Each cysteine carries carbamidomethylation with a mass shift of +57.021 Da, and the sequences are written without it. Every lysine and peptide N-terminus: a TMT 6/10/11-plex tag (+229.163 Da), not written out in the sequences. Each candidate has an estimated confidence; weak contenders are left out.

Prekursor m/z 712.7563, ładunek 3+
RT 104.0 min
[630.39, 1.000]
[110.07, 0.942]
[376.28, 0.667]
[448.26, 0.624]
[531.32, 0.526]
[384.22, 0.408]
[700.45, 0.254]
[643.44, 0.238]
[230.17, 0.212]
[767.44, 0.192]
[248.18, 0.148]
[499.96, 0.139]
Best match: MGLVHQLVDTLGPGLK (90%)
Mods: only the fixed ones
Chemical formula: C91[13C]8H168N22[15N]2O25S
Matched intensity: 95%
Bond coverage: 7 of 15
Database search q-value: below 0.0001
Residues the ladder does not order: M1-L3, L7-L11, P13-L15
Matched peaks: 376.28 -> y(1); 643.44 -> y(4); 700.45 -> y(5); 531.32 -> b(3); 630.39 -> b(4); 767.44 -> b(5); 384.22 -> b(5)^2; 448.26 -> b(6)^2; 110.07 -> immonium H; 230.17 -> intact tag

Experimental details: The sample is from Danio rerio. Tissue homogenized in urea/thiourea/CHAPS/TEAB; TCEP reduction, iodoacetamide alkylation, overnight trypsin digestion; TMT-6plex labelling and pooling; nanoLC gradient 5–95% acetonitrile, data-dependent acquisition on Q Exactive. Proteins were subjected to digestion with trypsin. These spectra were measured on Q Exactive.